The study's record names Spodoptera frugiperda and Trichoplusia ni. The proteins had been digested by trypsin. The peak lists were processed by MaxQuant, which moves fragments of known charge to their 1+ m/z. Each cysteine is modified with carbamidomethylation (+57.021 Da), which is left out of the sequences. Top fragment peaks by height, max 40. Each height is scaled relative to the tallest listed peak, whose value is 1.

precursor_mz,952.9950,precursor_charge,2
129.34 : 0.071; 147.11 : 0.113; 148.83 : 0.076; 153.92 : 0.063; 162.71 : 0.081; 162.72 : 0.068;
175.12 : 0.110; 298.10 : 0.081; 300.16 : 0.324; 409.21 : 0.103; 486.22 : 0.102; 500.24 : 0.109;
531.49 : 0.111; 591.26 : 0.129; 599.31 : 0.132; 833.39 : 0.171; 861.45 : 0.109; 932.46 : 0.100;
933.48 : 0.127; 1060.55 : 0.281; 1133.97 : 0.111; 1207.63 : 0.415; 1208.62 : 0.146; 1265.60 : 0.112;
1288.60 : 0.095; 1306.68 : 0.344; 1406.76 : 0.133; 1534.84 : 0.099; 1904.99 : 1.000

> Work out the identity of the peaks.
y1 at 147.11 | y5 at 591.26 | y7 at 833.39 | y8 at 932.46 | y9 at 1060.55 | y10 at 1207.63 | y11 at 1306.68 | b3 at 300.16 | b5 at 500.24 | b6 at 599.31 | precursor at 1904.99

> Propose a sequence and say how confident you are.
#1 IADAEVVFKVLEGEEEK - 0.99